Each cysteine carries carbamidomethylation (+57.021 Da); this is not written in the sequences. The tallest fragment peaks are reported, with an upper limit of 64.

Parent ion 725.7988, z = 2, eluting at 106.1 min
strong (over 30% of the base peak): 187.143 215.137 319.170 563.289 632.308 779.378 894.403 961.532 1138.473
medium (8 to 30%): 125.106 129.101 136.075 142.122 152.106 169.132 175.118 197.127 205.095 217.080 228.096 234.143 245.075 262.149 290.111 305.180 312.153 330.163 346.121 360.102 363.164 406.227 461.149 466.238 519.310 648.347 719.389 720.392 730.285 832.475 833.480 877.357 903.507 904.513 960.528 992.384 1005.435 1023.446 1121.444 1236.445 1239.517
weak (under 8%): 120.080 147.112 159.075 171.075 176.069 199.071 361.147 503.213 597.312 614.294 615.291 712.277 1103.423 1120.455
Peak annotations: y1 = 175.118 | y2 = 262.149 | y3 = 319.170 | y4 = 466.238 | y5 = 563.289 | y6 = 730.285 | y7 = 877.357 | y8 = 992.384 | y10 = 1236.445 | b2 = 215.137 | b3 = 330.163 | y6-H3PO4 = 632.308 | y6-H2O = 712.277 | y7-H3PO4 = 779.378 | y8-H3PO4 = 894.403 | y9-H3PO4 = 1023.446 | y10-H3PO4 = 1138.473 | y11-H3PO4 = 1239.517 | b2-H2O = 197.127 | b3-H2O = 312.153 | a2 = 187.143 | internal TD-H2O = 199.071 | internal FG = 205.095 | internal TD = 217.080 | internal DE = 245.075 | internal TDE = 346.121 | internal DED = 360.102 | internal TDED = 461.149 | imm. F = 120.080
Candidate peptides: {"LTDEDFS[Phospho]PFGSR": 0.99}
Mods: phosphorylation on S7
Calculated mass: 1449.5813 Da
Intensity explained: 63%
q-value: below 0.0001
Measured neutral mass: 1449.583 Da

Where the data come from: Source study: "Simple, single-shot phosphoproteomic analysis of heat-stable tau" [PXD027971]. Species listed for the study: Macaca mulatta and Rattus norvegicus. Sample conditions: material: dorsolateral prefrontal cortex; time: 25.3 years of age; age group: aged; extract: heat-stable fraction, TiO2 phosphopeptide enrichment. Proteins were digested with trypsin. These spectra were measured on Q Exactive.